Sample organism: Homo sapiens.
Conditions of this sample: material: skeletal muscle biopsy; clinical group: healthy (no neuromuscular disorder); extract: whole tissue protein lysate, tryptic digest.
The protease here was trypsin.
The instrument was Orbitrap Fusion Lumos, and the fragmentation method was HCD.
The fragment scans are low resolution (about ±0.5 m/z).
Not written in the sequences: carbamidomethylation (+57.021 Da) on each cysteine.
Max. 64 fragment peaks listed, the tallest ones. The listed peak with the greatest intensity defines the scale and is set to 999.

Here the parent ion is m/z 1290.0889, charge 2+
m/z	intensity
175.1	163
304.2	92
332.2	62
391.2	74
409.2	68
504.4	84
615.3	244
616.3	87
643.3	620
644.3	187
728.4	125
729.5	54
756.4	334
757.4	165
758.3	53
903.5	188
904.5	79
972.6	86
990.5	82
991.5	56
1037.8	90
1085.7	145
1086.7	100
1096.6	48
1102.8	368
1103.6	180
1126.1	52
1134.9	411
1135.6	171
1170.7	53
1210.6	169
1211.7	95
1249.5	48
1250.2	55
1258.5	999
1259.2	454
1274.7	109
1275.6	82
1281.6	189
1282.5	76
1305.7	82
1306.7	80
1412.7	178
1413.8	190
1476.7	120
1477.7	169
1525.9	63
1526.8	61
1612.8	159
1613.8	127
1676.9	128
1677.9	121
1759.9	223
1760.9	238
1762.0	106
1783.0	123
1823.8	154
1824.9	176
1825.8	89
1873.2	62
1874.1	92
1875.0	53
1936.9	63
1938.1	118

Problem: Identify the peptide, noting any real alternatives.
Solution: (pyro)-QEAPPHIFSISDNAYQFM(ox)LTDR - 0.90

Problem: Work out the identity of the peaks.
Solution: y1 175.1, y4 504.4, y10 1274.7, y12 1476.7, y14 1676.9, y15 1823.8, y16 1936.9, y17^2 1037.8, y19^2 1134.9, b4 409.2, b6 643.3, b7 756.4, b8 903.5, b9 990.5, b12 1305.7, b9-18 972.6, a6 615.3, a7 728.4, b6 M+1 644.3, b7 M+1 757.4, b8 M+1 904.5, b9 M+1 991.5, y10 M+1 1275.6, b12 M+1 1306.7, y14 M+1 1677.9, y15 M+1 1824.9

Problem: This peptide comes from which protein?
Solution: Myosin-2 (MYH2, Q9UKX2), residues 149 to 170 (other genes whose proteins hold it: 5).

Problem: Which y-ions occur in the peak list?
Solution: y1, y4, y10, y12, y14, y15, y16, y17 and y19.

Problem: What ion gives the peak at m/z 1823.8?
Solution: The identity of the m/z 1823.8 peak is y15: the last 15 residues (FSISDNAYQFMLTDR), charge 1+.

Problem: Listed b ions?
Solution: b4, b6, b7, b8, b9 and b12.